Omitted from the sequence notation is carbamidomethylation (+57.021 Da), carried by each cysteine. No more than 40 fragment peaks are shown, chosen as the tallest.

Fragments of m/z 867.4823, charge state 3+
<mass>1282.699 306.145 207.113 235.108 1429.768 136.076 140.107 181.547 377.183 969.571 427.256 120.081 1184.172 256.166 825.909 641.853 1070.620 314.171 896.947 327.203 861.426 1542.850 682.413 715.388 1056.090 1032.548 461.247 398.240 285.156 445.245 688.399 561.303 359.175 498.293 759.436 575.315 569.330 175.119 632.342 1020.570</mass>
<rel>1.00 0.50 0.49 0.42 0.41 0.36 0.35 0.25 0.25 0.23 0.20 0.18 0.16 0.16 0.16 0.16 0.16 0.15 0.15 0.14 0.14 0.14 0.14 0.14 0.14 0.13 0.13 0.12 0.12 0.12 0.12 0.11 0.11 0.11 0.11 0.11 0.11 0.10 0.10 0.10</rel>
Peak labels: 120.081: immonium F; 136.076: immonium Y; 207.113: a2; 235.108: b2; 256.166: internal AAL; 306.145: b3; 314.171: internal EK(prop); 327.203: internal AALA; 359.175: b4-H2O; 377.183: b4; 427.256: internal LEK(prop); 498.293: internal ALEK(prop); 561.303: b6; 575.315: y5; 632.342: b7; 641.853: y12²⁺; 688.399: y6; 715.388: y13²⁺; 759.436: y7; 969.571: y9; 1020.570: y18²⁺; 1056.090: y19²⁺; 1070.620: y10; 1282.699: y12; 1429.768: y13; 1542.850: y14
First choice: AYAALAALEK(prop)LFPDTPLALDANKK - 90%
PTMs: propionylation on K10; Error: -0.4 ppm; Matched intensity: 74%; Bonds covered: 14 of 23; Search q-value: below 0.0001; From protein: Interleukin enhancer-binding factor 3 (ILF3, Q12906); Observed mass: 2599.425 Da; Residues the ladder does not order: A1-Y2, L8-K10, P13-D14, P16-L17, D20-K24

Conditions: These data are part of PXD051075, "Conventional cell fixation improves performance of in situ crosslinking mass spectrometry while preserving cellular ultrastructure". Organisms in this study: Escherichia coli and Homo sapiens. Protease for the digest: trypsin. Fragmentation was carried out by HCD, with Orbitrap Eclipse as the instrument.